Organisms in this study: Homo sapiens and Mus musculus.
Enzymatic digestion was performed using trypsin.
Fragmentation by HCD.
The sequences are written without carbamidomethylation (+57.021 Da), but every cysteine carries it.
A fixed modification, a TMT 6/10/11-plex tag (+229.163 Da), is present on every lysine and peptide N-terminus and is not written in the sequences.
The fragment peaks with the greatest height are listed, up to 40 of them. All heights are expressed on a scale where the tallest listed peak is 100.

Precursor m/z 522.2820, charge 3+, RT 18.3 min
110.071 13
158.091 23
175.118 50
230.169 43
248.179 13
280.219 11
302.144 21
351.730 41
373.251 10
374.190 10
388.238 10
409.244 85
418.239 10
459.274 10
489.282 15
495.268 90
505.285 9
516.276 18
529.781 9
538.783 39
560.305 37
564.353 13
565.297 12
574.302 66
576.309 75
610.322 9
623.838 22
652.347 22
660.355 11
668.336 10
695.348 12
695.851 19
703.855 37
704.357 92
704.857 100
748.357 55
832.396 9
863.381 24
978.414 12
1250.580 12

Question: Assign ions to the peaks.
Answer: 158.091: y(1)-NH3, 175.118: y(1), 230.169: tag ion, 302.144: y(3)-NH3, 351.730: b(2)^2+, 409.244: b(3)^2+, 418.239: y(4), 489.282: y(5), 495.268: b(5)^2+, 516.276: parent-H2O^3+, 529.781: b(6)-H2O^2+, 538.783: b(6)^2+, 565.297: b(7)-H2O^2+, 574.302: b(7)^2+, 576.309: y(6), 623.838: b(8)^2+, 652.347: b(9)^2+, 748.357: y(8), 863.381: y(9), 978.414: y(10)

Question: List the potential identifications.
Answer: KDDGDSAVGSR
Est. probability: 99%

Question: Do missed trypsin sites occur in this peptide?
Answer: Missed sites: 1, after K1.

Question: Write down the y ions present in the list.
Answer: y1, y4, y5, y6, y8, y9 and y10.

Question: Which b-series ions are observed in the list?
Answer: b2, b3, b5, b6, b7, b8 and b9.

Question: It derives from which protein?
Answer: Enhancer of mRNA-decapping protein 4 (Edc4, Q3UJB9, Mus musculus), residues 932 to 942.